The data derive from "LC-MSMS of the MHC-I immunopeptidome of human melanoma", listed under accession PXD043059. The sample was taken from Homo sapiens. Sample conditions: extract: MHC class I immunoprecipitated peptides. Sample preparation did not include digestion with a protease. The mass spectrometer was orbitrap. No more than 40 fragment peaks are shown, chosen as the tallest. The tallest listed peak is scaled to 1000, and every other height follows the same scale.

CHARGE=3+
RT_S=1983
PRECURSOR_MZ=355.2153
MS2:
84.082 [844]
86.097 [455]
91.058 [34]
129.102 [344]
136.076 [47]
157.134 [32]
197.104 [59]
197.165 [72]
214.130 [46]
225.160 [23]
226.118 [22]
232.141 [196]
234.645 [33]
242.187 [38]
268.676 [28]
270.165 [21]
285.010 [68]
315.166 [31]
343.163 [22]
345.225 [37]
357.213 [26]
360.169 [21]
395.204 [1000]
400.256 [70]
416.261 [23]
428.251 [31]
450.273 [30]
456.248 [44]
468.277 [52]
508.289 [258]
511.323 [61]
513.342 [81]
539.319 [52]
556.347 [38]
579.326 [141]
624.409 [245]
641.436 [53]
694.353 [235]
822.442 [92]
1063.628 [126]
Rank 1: KIKDAIGRY, probability 0.99
Mods: none; Elemental formula: C48H82N14O13; Calculated mass: 1062.6186 Da; Precursor error: +5.2 ppm; Bond coverage: 5 of 8; Taxon: Homo sapiens; Residues whose order the peaks leave open: K1-I2, G7-Y9
What each peak is:
m/z 395.204: y3
m/z 84.082: immonium K-NH3
m/z 86.097: immonium L/I
m/z 508.289: y4
m/z 694.353: y6
m/z 579.326: y5
m/z 1063.628: precursor
m/z 822.442: y7
m/z 539.319: b5-NH3
m/z 136.076: immonium Y
m/z 214.130: int(GR)
m/z 242.187: b2
m/z 556.347: b5
m/z 234.645: b4-NH3^2
m/z 428.251: int(IKDA)
m/z 315.166: int(KDA)
m/z 357.213: int(IKD)
m/z 225.160: b2-NH3
m/z 270.165: b5-NH3^2